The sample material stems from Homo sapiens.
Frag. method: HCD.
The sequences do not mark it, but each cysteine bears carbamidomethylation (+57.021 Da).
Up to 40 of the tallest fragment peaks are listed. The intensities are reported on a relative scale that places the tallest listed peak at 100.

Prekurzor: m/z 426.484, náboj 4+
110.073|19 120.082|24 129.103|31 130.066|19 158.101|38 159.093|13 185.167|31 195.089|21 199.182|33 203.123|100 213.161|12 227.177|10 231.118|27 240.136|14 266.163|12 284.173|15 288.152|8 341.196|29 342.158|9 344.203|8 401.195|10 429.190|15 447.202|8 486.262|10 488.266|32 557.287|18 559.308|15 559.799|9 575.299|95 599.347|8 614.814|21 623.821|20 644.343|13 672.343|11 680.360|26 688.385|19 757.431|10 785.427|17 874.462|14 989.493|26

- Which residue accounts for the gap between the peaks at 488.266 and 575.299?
  The observed gap, 87.033, agrees with the residue mass of serine (S), 87.032.

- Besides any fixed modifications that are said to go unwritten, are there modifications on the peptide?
  None.

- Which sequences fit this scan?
  MVLIEKDWISFGHK
Match probability: 99%
Also possible: nothing close

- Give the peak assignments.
  110.073 [imm H] | 120.082 [imm F] | 129.103 [y1-H2O] | 159.093 [imm W] | 185.167 [internal VL-CO] | 195.089 [internal GH] | 199.182 [internal LI-CO] | 203.123 [a2] | 213.161 [internal VL] | 227.177 [internal LI] | 231.118 [b2] | 266.163 [y2-H2O] | 284.173 [y2] | 288.152 [y5++] | 341.196 [y3] | 342.158 [internal FGH] | 344.203 [b3] | 429.190 [internal SFGH] | 486.262 [internal IEKD] | 488.266 [y4] | 557.287 [y5-H2O] | 575.299 [y5] | 614.814 [y10-H2O++] | 623.821 [y10++] | 680.360 [y11++] | 688.385 [y6] | 874.462 [y7] | 989.493 [y8]

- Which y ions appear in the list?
  y2, y3, y4, y5, y6, y7, y8, y10 and y11.

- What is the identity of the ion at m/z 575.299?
  m/z 575.299 represents y5, namely the last 5 residues (SFGHK), charge 1+.

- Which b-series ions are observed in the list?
  b2 and b3.

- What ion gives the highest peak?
  Assignment for m/z 203.123: a2, i.e. the first 2 residues (MV), charge 1+, minus CO.